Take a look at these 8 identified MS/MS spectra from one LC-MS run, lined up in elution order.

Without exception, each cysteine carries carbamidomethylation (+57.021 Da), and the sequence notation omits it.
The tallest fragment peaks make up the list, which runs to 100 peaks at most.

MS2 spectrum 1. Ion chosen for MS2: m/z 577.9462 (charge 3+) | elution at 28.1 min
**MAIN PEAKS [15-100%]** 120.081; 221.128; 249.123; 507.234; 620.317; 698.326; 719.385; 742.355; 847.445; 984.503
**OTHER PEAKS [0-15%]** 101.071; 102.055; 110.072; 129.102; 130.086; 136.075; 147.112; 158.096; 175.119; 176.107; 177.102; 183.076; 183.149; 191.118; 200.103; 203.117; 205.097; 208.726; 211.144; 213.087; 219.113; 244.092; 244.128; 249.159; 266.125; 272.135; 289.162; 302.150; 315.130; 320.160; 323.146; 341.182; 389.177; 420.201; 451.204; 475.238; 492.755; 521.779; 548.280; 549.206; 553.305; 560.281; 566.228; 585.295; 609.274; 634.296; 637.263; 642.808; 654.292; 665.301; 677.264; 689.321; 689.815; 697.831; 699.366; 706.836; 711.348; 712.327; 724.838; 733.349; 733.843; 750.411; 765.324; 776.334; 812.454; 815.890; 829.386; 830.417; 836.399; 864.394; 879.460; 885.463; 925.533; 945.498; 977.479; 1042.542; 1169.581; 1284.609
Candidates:
* TFAQDGQHQVLSMNR (confidence 99%)
Identified fragments: {"Q immonium": 101.071, "H immonium": 110.072, "F immonium": 120.081, "y1+": 175.119, "internal FA-CO": 191.118, "internal AQ": 200.103, "internal FA": 219.113, "a2+": 221.128, "internal QD": 244.092, "b2+": 249.123, "internal QH": 266.125, "y2-NH3+": 272.135, "y2+": 289.162, "b3-H2O+": 302.150, "internal AQD": 315.130, "b3+": 320.160, "internal GQH": 323.146, "y3+": 420.201, "internal GQHQ": 451.204, "y8++": 492.755, "y4+": 507.234, "y10++": 585.295, "y5+": 620.317, "y11-NH3++": 634.296, "y11++": 642.808, "y12-H2O++": 697.831, "y12-NH3++": 698.326, "y12++": 706.836, "y6+": 719.385, "y13-H2O++": 733.349, "y13-NH3++": 733.843, "y13++": 742.355, "y14++": 815.890, "y7-NH3+": 830.417, "y7+": 847.445, "y8+": 984.503, "y10+": 1169.581, "y11+": 1284.609}

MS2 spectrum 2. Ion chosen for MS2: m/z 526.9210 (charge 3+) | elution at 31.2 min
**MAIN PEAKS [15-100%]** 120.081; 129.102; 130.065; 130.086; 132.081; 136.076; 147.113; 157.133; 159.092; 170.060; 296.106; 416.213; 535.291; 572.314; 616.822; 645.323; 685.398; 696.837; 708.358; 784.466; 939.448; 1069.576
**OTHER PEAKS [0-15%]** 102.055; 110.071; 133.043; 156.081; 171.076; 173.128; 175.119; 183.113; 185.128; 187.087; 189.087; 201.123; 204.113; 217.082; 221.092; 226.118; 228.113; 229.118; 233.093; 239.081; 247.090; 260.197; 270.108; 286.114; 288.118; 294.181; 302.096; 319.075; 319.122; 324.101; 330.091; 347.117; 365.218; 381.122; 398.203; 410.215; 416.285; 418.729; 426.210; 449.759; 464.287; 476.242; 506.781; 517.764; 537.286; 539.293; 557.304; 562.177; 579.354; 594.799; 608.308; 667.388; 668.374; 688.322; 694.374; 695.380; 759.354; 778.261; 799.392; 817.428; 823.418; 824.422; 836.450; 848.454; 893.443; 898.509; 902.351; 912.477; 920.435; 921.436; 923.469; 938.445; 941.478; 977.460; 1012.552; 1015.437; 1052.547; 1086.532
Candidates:
* WCYGNNVLRPGDK (confidence 99%)
Identified fragments: {"y1-H2O+": 129.102, "y1-NH3+": 130.086, "C(cam) immonium": 133.043, "Y immonium": 136.076, "y1+": 147.113, "W immonium": 159.092, "internal YG": 221.092, "internal PGD": 270.108, "internal GNN": 286.114, "internal CY-CO": 296.106, "a2+": 319.122, "internal CY": 324.101, "b2+": 347.117, "internal CYG": 381.122, "y4-H2O+": 398.203, "y4+": 416.213, "internal RPGD": 426.210, "y8++": 449.759, "y9++": 506.781, "y10++": 535.291, "y5+": 572.314, "y11-NH3++": 608.308, "y11++": 616.822, "y6-H2O+": 667.388, "y6-NH3+": 668.374, "y6+": 685.398, "y12-NH3++": 688.322, "y12++": 696.837, "b6-NH3+": 778.261, "y7+": 784.466, "y8+": 898.509, "y9+": 1012.552, "y10-NH3+": 1052.547, "y10+": 1069.576}

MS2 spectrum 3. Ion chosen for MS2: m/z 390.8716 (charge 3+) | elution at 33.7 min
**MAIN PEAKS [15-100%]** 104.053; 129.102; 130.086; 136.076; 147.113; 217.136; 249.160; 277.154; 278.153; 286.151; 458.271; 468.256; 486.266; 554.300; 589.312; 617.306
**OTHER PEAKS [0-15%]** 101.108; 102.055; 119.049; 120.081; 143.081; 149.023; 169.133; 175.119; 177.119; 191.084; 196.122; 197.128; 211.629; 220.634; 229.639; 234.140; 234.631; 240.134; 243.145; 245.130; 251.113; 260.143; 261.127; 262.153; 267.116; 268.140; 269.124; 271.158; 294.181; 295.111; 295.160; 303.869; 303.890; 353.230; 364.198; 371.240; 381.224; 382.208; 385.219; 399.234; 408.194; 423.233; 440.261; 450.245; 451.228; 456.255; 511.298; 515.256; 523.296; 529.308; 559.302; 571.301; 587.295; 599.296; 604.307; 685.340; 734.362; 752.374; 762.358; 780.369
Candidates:
* ERLSMYLMK (confidence 99%)
Identified fragments: {"K immonium": 101.108, "a1+": 102.055, "M immonium": 104.053, "y1-H2O+": 129.102, "y1-NH3+": 130.086, "Y immonium": 136.076, "y1+": 147.113, "y3++": 196.122, "internal LM-CO": 217.136, "b4-H2O++": 234.631, "internal LM": 245.130, "internal YL-CO": 249.160, "y2-H2O+": 260.143, "y2-NH3+": 261.127, "internal MY-CO": 267.116, "b2-H2O+": 268.140, "b2-NH3+": 269.124, "internal YL": 277.154, "y2+": 278.153, "b2+": 286.151, "internal MY": 295.111, "a3+": 371.240, "b3-H2O+": 381.224, "b3-NH3+": 382.208, "b3+": 399.234, "internal MYL": 408.194, "a4+": 458.271, "b4-H2O+": 468.256, "b4+": 486.266, "y4+": 554.300, "a5+": 589.312, "b5-H2O+": 599.296, "b5+": 617.306, "y5+": 685.340, "a6+": 752.374, "b6-H2O+": 762.358, "b6+": 780.369}

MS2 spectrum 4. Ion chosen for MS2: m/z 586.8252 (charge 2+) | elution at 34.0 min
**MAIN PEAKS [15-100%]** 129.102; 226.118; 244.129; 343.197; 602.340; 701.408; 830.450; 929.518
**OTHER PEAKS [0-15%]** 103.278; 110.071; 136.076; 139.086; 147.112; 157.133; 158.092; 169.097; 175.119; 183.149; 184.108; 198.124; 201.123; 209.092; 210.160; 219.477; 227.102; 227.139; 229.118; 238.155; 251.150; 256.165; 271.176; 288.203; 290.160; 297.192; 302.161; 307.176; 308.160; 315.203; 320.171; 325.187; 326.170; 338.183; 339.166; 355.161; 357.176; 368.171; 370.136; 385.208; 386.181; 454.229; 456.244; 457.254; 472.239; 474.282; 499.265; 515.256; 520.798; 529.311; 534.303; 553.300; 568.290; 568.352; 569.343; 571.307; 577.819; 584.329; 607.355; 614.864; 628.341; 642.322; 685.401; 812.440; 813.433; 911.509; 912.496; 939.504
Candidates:
* DKVEVQWLR (confidence 99%)
Identified fragments: {"y1-NH3+": 158.092, "y1+": 175.119, "internal VE-CO": 201.123, "b2-H2O+": 226.118, "b2-NH3+": 227.102, "internal VE": 229.118, "b2+": 244.129, "y2-NH3+": 271.176, "y2+": 288.203, "a3+": 315.203, "b3-H2O+": 325.187, "b3-NH3+": 326.170, "internal EVQ-H2O": 339.166, "b3+": 343.197, "internal EVQ": 357.176, "b4-H2O+": 454.229, "internal VEVQ": 456.244, "y3-NH3+": 457.254, "b4+": 472.239, "y3+": 474.282, "y8-NH3++": 520.798, "y8++": 529.311, "b5-H2O+": 553.300, "b5+": 571.307, "p-H2O++": 577.819, "y4-H2O+": 584.329, "y4+": 602.340, "y5+": 701.408, "y6-H2O+": 812.440, "y6+": 830.450, "y7-H2O+": 911.509, "y7-NH3+": 912.496, "y7+": 929.518}

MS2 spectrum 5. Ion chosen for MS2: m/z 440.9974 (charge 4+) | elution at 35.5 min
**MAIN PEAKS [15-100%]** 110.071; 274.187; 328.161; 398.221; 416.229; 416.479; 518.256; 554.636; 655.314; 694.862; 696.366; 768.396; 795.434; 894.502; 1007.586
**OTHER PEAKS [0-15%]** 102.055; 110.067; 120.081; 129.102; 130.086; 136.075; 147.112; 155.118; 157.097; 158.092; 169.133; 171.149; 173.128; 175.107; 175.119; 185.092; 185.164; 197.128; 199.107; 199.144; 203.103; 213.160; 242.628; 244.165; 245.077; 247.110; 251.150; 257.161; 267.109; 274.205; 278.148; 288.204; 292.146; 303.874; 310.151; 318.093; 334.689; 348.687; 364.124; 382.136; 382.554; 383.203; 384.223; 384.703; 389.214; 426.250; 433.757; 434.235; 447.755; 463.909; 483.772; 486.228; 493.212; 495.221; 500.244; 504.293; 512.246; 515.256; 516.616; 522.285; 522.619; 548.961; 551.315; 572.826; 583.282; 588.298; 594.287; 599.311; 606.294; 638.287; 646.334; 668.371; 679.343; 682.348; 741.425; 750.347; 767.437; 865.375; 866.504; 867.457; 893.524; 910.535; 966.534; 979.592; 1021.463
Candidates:
* VPEREALVVLHEDVR (confidence 99%)
Identified fragments: {"E immonium": 102.055, "H immonium": 110.071, "y1-NH3+": 158.092, "a2+": 169.133, "internal VV-CO": 171.149, "y1+": 175.119, "internal LV-CO": 185.164, "b2+": 197.128, "internal VV": 199.144, "internal LV": 213.160, "internal ED": 245.077, "internal LH": 251.150, "y2-NH3+": 257.161, "internal HE": 267.109, "y2+": 274.187, "y5++": 328.161, "internal HED-H2O": 364.124, "internal HED": 382.136, "internal PER": 383.203, "y10+++": 384.223, "y6++": 384.703, "y3+": 389.214, "b7++": 398.221, "y14++++": 416.229, "y14++++ isotope": 416.479, "y7++": 434.235, "b8++": 447.755, "y8++": 483.772, "internal EREA": 486.228, "internal LHED": 495.221, "y4-H2O+": 500.244, "internal PERE": 512.246, "y4+": 518.256, "y13+++": 522.285, "y13+++ isotope": 522.619, "y14+++": 554.636, "internal PEREA": 583.282, "b5-NH3+": 594.287, "y5-NH3+": 638.287, "y5+": 655.314, "b6+": 682.348, "internal PEREAL": 696.366, "a7+": 767.437, "y6+": 768.396, "b7+": 795.434, "a8+": 866.504, "b8+": 894.502, "y8+": 966.534}

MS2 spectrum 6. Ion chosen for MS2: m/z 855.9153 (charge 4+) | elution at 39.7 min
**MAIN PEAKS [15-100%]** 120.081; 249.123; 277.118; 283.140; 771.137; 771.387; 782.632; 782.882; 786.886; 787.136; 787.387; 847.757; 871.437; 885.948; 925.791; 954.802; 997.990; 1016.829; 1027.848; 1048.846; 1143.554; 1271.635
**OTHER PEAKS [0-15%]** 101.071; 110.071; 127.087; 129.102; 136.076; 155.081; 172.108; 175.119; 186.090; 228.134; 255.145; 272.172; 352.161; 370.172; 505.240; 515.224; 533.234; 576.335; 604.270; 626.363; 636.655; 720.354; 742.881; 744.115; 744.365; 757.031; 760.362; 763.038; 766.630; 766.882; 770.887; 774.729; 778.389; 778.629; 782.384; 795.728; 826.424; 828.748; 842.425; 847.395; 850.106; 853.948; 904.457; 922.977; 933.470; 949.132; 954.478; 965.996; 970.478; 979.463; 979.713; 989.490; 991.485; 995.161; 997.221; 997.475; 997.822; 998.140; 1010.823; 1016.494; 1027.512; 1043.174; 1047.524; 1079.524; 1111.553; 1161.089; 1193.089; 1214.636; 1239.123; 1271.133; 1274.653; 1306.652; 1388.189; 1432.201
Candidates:
* FEPGQSYAGVVQYSHSQM[+15.9949]QEHVSLRSPSIR (confidence 99%)
Identified fragments: {"Q immonium": 101.071, "H immonium": 110.071, "F immonium": 120.081, "Y immonium": 136.076, "y1+": 175.119, "y4-NH3++": 228.134, "a2+": 249.123, "b2+": 277.118, "internal PGQ": 283.140, "internal PGQS": 370.172, "internal PGQSY": 533.234, "y10++": 576.335, "internal PGQSYA": 604.270, "y16+++": 636.655, "y28++++": 786.886, "y28++++ isotope": 787.136, "y28++++ 2nd isotope": 787.387, "y20+++": 795.728, "y21+++": 828.748, "y14++": 842.425, "y22+++": 847.757, "y15-CH4SO++": 853.948, "y23+++": 871.437, "y15++": 885.948, "y24+++": 925.791, "y16++": 954.478, "y25+++": 954.802, "y17-CH4SO++": 965.996, "y17++": 997.990, "y27+++": 1016.494, "y27+++ isotope": 1016.829, "y18-CH4SO++": 1047.524, "y28+++": 1048.846, "y18++": 1079.524, "y19-CH4SO++": 1111.553, "y19++": 1143.554, "y20-CH4SO++": 1161.089, "y20++": 1193.089, "y22++": 1271.133, "y22++ isotope": 1271.635, "y23-CH4SO++": 1274.653, "y23++": 1306.652, "y24++": 1388.189}

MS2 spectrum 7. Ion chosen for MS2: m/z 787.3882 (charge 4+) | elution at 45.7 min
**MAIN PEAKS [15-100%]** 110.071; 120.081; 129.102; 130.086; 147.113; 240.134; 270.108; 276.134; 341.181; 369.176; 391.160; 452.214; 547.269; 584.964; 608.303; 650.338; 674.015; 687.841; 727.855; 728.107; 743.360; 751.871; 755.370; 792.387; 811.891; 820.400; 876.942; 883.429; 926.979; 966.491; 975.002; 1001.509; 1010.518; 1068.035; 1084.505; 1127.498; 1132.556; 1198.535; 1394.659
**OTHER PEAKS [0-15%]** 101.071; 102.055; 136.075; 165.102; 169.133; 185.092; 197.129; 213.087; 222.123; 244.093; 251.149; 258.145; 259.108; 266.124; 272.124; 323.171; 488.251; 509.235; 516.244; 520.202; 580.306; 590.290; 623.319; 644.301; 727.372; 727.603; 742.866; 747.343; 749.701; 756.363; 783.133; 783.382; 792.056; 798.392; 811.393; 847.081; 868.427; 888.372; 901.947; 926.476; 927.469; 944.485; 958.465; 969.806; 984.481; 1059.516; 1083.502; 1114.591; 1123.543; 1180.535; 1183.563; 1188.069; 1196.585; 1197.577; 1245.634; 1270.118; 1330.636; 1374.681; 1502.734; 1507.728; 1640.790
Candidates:
* [-17.0265]-QKPDGVFQEDAPVIHQEMIGGLRNNNEK (confidence 99%)
Identified fragments: {"Q immonium": 101.071, "E immonium": 102.055, "H immonium": 110.071, "F immonium": 120.081, "y1-H2O+": 129.102, "y1-NH3+": 130.086, "y1+": 147.113, "internal PV-CO": 169.133, "internal PD-CO": 185.092, "internal PV": 197.129, "internal PD": 213.087, "b2-H2O+": 222.123, "b2+": 240.134, "internal NE": 244.093, "internal IH": 251.149, "y2-H2O+": 258.145, "internal HQ": 266.124, "internal PDG": 270.108, "internal DGV": 272.124, "internal FQ": 276.134, "internal KPD": 341.181, "internal PDGV": 369.176, "b4+": 452.214, "b5+": 509.235, "internal PDGVF": 516.244, "internal FQED": 520.202, "y14+++": 547.269, "a6+": 580.306, "y15+++": 584.964, "b6-H2O+": 590.290, "b6+": 608.303, "y11++": 623.319, "internal PDGVFQ": 644.301, "y17+++": 650.338, "y18+++": 674.015, "y12++": 687.841, "a7+": 727.372, "y26++++": 727.603, "y26++++ isotope": 727.855, "y26++++ 2nd isotope": 728.107, "y13-H2O++": 742.866, "y13-NH3++": 743.360, "y13++": 751.871, "b7+": 755.370, "p-NH3++++": 783.133, "p-NH3++++ isotope": 783.382, "y14-H2O++": 811.393, "y14-NH3++": 811.891, "y14++": 820.400, "y22+++": 847.081, "y15-NH3++": 868.427, "y15++": 876.942, "b8+": 883.429, "y16++": 926.476, "y16++ isotope": 926.979, "y8-NH3+": 927.469, "y8+": 944.485, "y17-NH3++": 966.491, "y26+++": 969.806, "y17++": 975.002, "y9-NH3+": 984.481, "y9+": 1001.509, "y18++": 1010.518, "y19-NH3++": 1059.516, "y19++": 1068.035, "y10+": 1114.591, "y20-H2O++": 1123.543, "b10+": 1127.498, "y20++": 1132.556, "y21-NH3++": 1188.069, "y21++": 1196.585, "b11+": 1198.535, "y11+": 1245.634, "y22++": 1270.118, "y12+": 1374.681, "b13+": 1394.659, "y13+": 1502.734, "b14+": 1507.728}

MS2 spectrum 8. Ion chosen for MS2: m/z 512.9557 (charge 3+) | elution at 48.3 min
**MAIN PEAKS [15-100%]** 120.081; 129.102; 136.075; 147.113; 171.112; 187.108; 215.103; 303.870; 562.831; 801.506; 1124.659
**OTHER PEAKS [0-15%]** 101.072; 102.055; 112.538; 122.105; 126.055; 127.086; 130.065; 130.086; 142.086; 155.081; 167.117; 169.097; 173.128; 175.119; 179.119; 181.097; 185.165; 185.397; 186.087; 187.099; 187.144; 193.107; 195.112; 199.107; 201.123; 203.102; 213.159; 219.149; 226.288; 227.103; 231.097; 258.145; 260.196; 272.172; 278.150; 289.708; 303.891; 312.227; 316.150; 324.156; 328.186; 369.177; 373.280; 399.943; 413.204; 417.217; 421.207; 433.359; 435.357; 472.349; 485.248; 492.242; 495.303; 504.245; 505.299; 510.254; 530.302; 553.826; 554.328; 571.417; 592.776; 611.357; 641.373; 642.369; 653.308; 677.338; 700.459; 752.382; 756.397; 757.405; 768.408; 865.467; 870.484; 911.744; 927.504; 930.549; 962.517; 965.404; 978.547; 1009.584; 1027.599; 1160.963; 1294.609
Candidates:
* DVTPPPETEVVLIK (confidence 99%)
Identified fragments: {"E immonium": 102.055, "y1-H2O+": 129.102, "y1-NH3+": 130.086, "y1+": 147.113, "internal PP-CO": 167.117, "internal TP-CO": 171.112, "internal VT-CO": 173.128, "internal TP-H2O": 181.097, "internal VL-CO": 185.165, "a2+": 187.108, "y3++": 187.144, "internal PP": 195.112, "internal TP": 199.107, "internal VT": 201.123, "internal ET-CO": 203.102, "internal VL": 213.159, "b2+": 215.103, "internal PE": 227.103, "internal ET": 231.097, "y2+": 260.196, "internal VVL": 312.227, "b3+": 316.150, "internal PPE": 324.156, "internal EVV": 328.186, "y3+": 373.280, "b4+": 413.204, "internal PPPE": 421.207, "y4+": 472.349, "b5-H2O+": 492.242, "y9-H2O++": 505.299, "b5+": 510.254, "y10-H2O++": 553.826, "y10-H2O++ isotope": 554.328, "y10++": 562.831, "y5+": 571.417, "y11++": 611.357, "internal PPETEV": 653.308, "y6+": 700.459, "y7+": 801.506, "y8+": 930.549, "y9-H2O+": 1009.584, "y9+": 1027.599, "y10+": 1124.659}

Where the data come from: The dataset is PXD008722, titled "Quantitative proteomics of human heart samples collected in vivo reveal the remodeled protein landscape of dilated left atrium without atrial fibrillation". In terms of species, the sample is from Homo sapiens. Sample details: material: right atrium biopsy; clinical group: mitral valve regurgitation; fraction: 1. The proteins had been digested by trypsin. For these measurements the instrument was Q Exactive and fragmentation was done by HCD.